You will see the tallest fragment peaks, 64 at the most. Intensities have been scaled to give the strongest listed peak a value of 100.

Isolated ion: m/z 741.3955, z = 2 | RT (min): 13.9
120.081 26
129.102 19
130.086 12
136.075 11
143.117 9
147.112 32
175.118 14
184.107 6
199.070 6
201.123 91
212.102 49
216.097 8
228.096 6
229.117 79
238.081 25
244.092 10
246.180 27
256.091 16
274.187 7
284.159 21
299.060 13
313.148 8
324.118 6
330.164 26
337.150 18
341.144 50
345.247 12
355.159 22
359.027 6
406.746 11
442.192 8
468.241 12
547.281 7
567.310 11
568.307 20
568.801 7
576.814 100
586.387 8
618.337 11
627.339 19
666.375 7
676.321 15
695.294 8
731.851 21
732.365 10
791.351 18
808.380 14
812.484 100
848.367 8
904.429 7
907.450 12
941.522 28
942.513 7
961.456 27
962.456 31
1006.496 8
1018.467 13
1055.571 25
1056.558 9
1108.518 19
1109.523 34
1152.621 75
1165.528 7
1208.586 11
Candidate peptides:
#1 DLTPNEPEQLVVK - confident
Mods: none | Elemental formula: C65H108N16O23 | Calculated monoisotopic mass: 1480.7773 Da | Precursor mass error: -0.6 ppm | Matched intensity: 65% | Cleavages seen: 9 of 12 | Protein: 26S proteasome non-ATPase regulatory subunit 1 (psmD1, Q54JM5) | Precursor neutral mass: 1480.776 Da | Stretches of unproven order: D1-L2, P7-E8, Q9-L10
Identified fragments:
y1-H2O: 129.102
y1-NH3: 130.086
y1: 147.112
int. PN-CO: 184.107
a2: 201.123
int. PN: 212.102
int. NE-CO: 216.097
b2: 229.117
int. NE: 244.092
y2: 246.180
int. TPN: 313.148
b3: 330.164
int. PEQ-H2O: 337.150
int. PNE: 341.144
y3: 345.247
int. PEQ: 355.159
y7^2: 406.746
int. TPNE: 442.192
int. PEQL: 468.241
int. PEQLV: 567.310
y10^2: 576.814
y5: 586.387
y11-H2O^2: 618.337
y11^2: 627.339
int. PEQLVV: 666.375
int. PNEPEQ: 695.294
y7: 812.484
y8: 941.522
y9: 1055.571
y10: 1152.621

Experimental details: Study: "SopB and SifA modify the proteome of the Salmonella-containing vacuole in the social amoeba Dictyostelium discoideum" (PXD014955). Species listed for the study: Dictyostelium discoideum and Salmonella enterica subsp. enterica serovar Typhimurium str. 14028S. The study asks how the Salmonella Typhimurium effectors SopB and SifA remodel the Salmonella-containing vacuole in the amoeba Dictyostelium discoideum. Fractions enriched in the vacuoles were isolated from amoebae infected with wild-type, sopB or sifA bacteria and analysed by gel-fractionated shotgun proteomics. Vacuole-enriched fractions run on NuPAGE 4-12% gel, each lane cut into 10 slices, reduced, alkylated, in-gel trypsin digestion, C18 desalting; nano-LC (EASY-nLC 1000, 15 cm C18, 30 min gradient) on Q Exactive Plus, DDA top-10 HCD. Conditions of this sample: fraction: gel slice 3. Digestion protease: trypsin. The experiment used HCD for fragmentation.